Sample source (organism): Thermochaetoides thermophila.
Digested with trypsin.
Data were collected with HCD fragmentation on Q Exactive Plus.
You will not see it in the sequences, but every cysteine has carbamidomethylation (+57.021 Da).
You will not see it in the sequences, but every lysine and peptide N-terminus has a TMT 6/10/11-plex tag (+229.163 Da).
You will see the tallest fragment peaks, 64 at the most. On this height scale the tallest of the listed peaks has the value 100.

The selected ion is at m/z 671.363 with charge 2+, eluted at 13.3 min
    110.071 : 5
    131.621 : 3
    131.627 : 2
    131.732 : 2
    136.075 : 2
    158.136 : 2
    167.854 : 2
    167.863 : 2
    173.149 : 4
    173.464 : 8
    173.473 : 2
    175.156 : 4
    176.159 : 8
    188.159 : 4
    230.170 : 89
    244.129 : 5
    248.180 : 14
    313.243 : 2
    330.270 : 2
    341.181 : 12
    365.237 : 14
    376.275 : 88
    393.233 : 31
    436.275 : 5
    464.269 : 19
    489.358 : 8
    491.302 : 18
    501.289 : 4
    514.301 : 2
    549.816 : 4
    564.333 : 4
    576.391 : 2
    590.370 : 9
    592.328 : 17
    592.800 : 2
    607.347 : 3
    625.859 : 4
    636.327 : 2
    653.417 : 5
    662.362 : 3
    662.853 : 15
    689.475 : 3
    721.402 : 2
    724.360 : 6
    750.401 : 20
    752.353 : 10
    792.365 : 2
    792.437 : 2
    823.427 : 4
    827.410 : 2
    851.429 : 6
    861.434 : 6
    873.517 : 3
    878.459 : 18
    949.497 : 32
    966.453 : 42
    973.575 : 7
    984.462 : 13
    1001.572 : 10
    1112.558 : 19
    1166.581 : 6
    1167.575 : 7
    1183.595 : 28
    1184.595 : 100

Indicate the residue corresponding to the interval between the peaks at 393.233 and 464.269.
The distance between the peaks is 71.036, which fits the residue mass of alanine (A), 71.037.

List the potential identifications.
YAQCVDK - secure

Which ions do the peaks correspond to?
136.08 = Imm-Y | 230.17 = intact tag | 365.24 = a1 | 376.28 = y1 | 393.23 = b1 | 436.28 = a2 | 464.27 = b2 | 491.30 = y2 | 564.33 = a3 | 590.37 = y3 | 592.33 = b3 | 662.36 = p-H2O²⁺ | 662.85 = p-NH3²⁺ | 724.36 = a4 | 750.40 = y4 | 752.35 = b4 | 823.43 = a5 | 851.43 = b5 | 861.43 = y5-NH3 | 878.46 = y5 | 949.50 = y6 | 966.45 = b6

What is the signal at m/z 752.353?
That peak, m/z 752.353, is b4: the first 4 residues (YAQC), charge 1+.

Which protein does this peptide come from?
Uncharacterized protein (CTHT_0053570, G0SDZ7, Chaetomium thermophilum), residues 88 to 94.